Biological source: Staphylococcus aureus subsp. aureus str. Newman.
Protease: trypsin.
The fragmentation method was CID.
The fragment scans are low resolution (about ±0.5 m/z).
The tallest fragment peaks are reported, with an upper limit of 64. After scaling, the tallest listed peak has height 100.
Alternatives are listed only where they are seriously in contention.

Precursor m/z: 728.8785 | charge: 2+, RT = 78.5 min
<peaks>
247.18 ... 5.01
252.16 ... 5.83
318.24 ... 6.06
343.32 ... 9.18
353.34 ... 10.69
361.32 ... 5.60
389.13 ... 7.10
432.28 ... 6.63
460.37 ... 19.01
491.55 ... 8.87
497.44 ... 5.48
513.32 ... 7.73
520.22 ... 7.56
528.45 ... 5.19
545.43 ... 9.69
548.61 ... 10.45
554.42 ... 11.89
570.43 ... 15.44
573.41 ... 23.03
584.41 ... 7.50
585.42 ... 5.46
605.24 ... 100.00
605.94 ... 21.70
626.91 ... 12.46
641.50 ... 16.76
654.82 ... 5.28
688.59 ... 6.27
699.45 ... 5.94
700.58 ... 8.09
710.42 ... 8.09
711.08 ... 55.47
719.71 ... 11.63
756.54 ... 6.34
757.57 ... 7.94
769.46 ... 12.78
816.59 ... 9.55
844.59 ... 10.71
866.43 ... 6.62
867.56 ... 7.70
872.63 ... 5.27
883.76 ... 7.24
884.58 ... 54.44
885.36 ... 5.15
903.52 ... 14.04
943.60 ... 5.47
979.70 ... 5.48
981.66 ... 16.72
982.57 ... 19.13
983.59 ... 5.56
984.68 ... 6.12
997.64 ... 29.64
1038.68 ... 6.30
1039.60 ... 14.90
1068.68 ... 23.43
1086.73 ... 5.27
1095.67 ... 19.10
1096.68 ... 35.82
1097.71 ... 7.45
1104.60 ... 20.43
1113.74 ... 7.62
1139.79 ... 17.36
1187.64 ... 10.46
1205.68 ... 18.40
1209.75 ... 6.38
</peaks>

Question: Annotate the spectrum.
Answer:
y2 +PK[Label:13C(6)15N(2)] 252.16
y3 +T 353.34
y5 +GS 497.44
y6 +G 554.42
y7 +S 641.50
y8 +Q 769.46
y9 +D 884.58
y10 +L 997.64
y11 +A 1068.68
y12 +A 1139.79
y12 2+ 570.43
y13 2+ +I 626.91
y14 2+ +F 700.58
b3 +GFI 318.24
b5 +AA 460.37
b6 +L 573.41
b7 +D 688.59
b8 +Q 816.59
b9 +S 903.52
b12 +GGS 1104.60
b13 +T 1205.68
y9-H2O 866.43
y9-NH3 867.56
y10-H2O 979.70
b10-NH3 943.60
b12-H2O 1086.73
b13-H2O 1187.64
a4 361.32
a5 432.28
a6 545.43

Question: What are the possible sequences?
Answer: GFIAALDQSGGSTPK[Label:13C(6)15N(2)]
Match confidence: firm, 99%